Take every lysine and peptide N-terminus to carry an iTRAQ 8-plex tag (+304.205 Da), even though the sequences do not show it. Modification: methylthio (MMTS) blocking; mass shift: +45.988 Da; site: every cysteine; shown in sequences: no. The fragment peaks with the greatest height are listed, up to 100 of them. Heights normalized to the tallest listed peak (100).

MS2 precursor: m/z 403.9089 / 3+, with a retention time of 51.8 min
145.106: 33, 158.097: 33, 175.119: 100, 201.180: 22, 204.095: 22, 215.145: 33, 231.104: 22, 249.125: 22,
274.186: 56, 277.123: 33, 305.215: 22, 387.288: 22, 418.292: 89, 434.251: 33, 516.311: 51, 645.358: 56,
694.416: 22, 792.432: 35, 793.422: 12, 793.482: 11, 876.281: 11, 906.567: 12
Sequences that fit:
1. LFEELVR, 98%
Molecular formula: C49[13C]7H92N13[15N]O15 | Precursor mass error: -1.9 ppm | Share of listed intensity explained: 57% | Organism: Homo sapiens | Measured neutral mass: 1208.705 Da
Fragment matches:
* 175.12 = y1 +R
* 274.19 = y2 +V
* 516.31 = y4 +EL
* 645.36 = y5 +E
* 792.43 = y6 +F
* 418.29 = b1 +L
* 694.42 = b3 +FE
* 305.22 = intact tag

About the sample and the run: The biological source of the sample is Homo sapiens. Conditions of this sample: strain: Calu-3; material: cells. The proteins underwent trypsin digestion. MS/MS acquired on TripleTOF 5600.